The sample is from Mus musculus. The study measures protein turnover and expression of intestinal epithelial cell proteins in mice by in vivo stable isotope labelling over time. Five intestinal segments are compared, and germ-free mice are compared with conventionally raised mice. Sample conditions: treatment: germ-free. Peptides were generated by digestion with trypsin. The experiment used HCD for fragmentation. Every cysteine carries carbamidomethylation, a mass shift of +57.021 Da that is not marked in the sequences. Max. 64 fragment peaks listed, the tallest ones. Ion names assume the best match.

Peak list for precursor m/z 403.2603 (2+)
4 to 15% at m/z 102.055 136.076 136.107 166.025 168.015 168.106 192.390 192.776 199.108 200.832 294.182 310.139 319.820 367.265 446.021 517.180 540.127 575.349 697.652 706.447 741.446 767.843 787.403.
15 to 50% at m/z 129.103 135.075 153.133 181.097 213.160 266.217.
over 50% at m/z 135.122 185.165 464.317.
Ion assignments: 153.13 y1 | 266.22 y2 | 367.27 y3 | 464.32 y4 | 706.45 y6 | 213.16 b2 | 135.12 y1-H2O | 136.11 y1-NH3 | 575.35 y5-H2O | 185.17 a2 | 181.10 internal-PT-H2O | 199.11 internal-PT | 102.06 imm E
Call: VLEPTLK(+6.02), firm
Molecular formula: C31[13C]6H66N8O11
Intensity explained: 67%
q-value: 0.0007
Protein match: Vitamin D-binding protein (Gc, P21614)
Stretches of unproven order: none